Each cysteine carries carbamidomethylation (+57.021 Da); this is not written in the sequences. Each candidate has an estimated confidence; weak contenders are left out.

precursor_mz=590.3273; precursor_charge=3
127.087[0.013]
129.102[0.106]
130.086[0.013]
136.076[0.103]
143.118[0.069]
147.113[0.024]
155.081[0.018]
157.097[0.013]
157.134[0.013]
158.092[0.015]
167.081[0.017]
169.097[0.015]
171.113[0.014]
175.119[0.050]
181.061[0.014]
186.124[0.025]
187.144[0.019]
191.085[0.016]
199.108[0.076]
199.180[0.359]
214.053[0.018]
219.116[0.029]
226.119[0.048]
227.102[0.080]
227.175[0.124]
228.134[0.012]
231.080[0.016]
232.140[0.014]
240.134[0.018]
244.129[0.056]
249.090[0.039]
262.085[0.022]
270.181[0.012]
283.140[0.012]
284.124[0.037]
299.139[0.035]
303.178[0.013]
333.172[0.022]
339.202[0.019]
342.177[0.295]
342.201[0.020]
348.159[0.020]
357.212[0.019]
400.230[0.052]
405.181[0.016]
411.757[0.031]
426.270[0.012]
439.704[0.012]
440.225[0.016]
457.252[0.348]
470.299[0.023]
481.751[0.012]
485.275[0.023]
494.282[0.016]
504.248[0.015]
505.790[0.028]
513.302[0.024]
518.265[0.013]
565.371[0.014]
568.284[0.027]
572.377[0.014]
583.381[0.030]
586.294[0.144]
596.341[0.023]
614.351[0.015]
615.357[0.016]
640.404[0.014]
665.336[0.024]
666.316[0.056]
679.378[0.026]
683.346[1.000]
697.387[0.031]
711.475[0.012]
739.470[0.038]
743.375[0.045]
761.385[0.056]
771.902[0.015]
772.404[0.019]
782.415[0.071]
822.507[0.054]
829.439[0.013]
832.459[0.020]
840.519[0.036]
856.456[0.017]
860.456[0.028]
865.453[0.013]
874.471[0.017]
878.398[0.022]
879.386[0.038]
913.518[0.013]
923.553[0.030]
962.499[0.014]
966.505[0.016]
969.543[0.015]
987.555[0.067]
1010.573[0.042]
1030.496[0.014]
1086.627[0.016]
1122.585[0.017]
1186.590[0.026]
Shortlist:
  LIDKIGVTM(+15.99)VPEGPAGR (0.99)
PTMs: oxidation on M9
Error: +2.7 ppm
Bonds covered: 15 of 16
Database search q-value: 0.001
Protein match: Extracellular solute-binding protein family 1 (Cthe_1020, A3DE73)
Location: 312-328
Species: Acetivibrio thermocellus
Stretches of unproven order: none
Labelled peaks: [(175.119, "y1"), (232.140, "y2"), (303.178, "y3"), (400.230, "y4"), (457.252, "y5"), (586.294, "y6"), (683.346, "y7"), (342.177, "y7 2+"), (782.415, "y8"), (1030.496, "y10"), (1186.590, "y12"), (771.902, "y15 2+"), (227.175, "b2"), (342.201, "b3"), (470.299, "b4"), (583.381, "b5"), (640.404, "b6"), (739.470, "b7"), (840.519, "b8"), (987.555, "b9"), (494.282, "b9 2+"), (1086.627, "b10"), (158.092, "y1-NH3"), (440.225, "y5-NH3"), (568.284, "y6-H2O"), (665.336, "y7-H2O"), (666.316, "y7-NH3"), (333.172, "y7-H2O 2+"), (865.453, "y9-CH4SO"), (966.505, "y10-CH4SO"), (1122.585, "y12-CH4SO"), (565.371, "b5-H2O"), (822.507, "b8-H2O"), (411.757, "b8-H2O 2+"), (923.553, "b9-CH4SO"), (969.543, "b9-H2O"), (485.275, "b9-H2O 2+"), (199.180, "a2"), (711.475, "a7"), (127.087, "internal GP-CO"), (129.102, "internal GV-CO"), (143.118, "internal IG-CO"), (155.081, "internal GP"), (157.097, "internal GV"), (169.097, "internal PA"), (171.113, "internal IG"), (199.108, "internal PE-CO"), (226.119, "internal GPA"), (227.102, "internal PE"), (231.080, "internal TM(+15.99)-H2O"), (244.129, "internal DK"), (249.090, "internal TM(+15.99)"), (270.181, "internal IGV"), (283.140, "internal GPAG"), (284.124, "internal PEG"), (348.159, "internal VTM(+15.99)"), (357.212, "internal IDK"), (405.181, "internal GVTM(+15.99)"), (772.404, "y15 2+ M+1")]

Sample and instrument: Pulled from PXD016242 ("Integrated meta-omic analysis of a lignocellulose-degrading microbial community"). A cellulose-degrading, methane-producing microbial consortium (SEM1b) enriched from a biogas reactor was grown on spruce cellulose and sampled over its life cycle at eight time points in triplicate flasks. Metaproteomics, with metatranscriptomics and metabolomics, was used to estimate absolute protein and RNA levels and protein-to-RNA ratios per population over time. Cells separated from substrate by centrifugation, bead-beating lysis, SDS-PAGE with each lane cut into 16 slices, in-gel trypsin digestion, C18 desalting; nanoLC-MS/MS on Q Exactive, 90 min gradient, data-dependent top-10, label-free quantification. Sample details: organism: SEM1b microbial consortium (Ruminiclostridium thermocellum, Coprothermobacter proteolyticus, Methanothermobacter thermautotrophicus and others); material: cells from culture; medium: spruce cellulose medium; time: 23 h. Cleavage enzyme: trypsin. Run on Q Exactive, fragmented with HCD.